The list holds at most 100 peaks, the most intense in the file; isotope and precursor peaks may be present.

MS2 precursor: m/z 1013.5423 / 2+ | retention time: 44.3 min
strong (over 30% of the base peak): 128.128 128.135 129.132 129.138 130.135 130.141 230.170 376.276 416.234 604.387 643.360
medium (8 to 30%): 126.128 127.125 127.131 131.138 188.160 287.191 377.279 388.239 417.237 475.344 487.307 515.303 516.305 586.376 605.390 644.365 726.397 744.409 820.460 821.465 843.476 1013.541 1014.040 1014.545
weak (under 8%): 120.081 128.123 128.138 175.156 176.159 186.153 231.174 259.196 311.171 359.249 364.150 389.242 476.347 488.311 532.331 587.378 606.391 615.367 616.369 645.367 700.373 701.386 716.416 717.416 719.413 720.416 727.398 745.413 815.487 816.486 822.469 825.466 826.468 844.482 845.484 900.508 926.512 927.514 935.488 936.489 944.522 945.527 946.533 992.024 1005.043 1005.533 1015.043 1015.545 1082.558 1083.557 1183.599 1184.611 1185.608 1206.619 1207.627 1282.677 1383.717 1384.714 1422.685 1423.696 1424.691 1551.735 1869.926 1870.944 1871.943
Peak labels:
128.135: reporter ion
128.128: reporter ion
416.234: b2
230.170: tag ion
376.276: y1
129.138: reporter ion
130.135: reporter ion
130.141: reporter ion
643.360: b4
604.387: y3
129.132: reporter ion
515.303: b3
744.409: b5
475.344: y2
1014.040: prec^2 M+1
388.239: a2
131.138: reporter ion
1014.545: prec^2 M+2
487.307: a3
820.460: y5
287.191: b1
843.476: b6
1013.541: prec^2
417.237: b2 M+1
127.131: reporter ion
644.365: b4 M+1
377.279: y1 M+1
605.390: y3 M+1
726.397: b5-H2O
127.125: reporter ion
821.465: y5 M+1
126.128: reporter ion
586.376: y3-H2O
516.305: b3 M+1
1015.043: prec^2 M+3
476.347: y2 M+1
716.416: a5
745.413: b5 M+1
844.482: b6 M+1
1206.619: b9
944.522: b7
1183.599: y8
259.196: a1
389.242: a2 M+1
615.367: a4
815.487: a6
231.174: tag ion M+1
935.488: y6
926.512: b7-H2O
727.398: b5-H2O M+1
1184.611: y8 M+1
1207.627: b9 M+1
825.466: b6-H2O
936.489: y6 M+1
488.311: a3 M+1
945.527: b7 M+1
1423.696: b11 M+1
719.413: y4
927.514: b7-H2O M+1
826.468: b6-H2O M+1
822.469: y5 M+2
1424.691: b11 M+2
120.081: immonium F
717.416: a5 M+1
1422.685: b11
606.391: y3 M+2
1082.558: y7
816.486: a6 M+1
645.367: b4 M+2
1185.608: y8 M+2
128.138: reporter ion
616.369: a4 M+1
1282.677: y9
1551.735: b12
364.150: TFD internal
720.416: y4 M+1
845.484: b6 M+2
587.378: y3-H2O M+1
1383.717: y10
128.123: reporter ion
946.533: b7 M+2
359.249: y1-NH3
Plausible peptides:
#1 [+229.1629]-GEVQTVTFDTDEVK[+229.1629], probability 0.99
Formula: C83[13C]8H146N18[15N]2O31
Calculated mass: 2025.0672 Da
Mass error: +1.4 ppm
Matched intensity: 94%
From protein: Collagen alpha-1(XII) chain (Col12a1, Q60847)
Residues: 2630-2643
Taxon: Mus musculus
Residues whose order the peaks leave open: none

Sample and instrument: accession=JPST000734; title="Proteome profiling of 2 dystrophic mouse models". The sample under study is from Mus musculus. The sample: strain: C57BL/6 background; material: tibialis anterior muscle; health: mixed: healthy and Duchenne muscular dystrophy models; time: 80 weeks of age; multiplexed genotypes: wild type, mdx, mdx52 (3 mice each); fraction: IEF fraction 14. The enzyme used for digestion was trypsin. These are HCD spectra acquired on Q Exactive.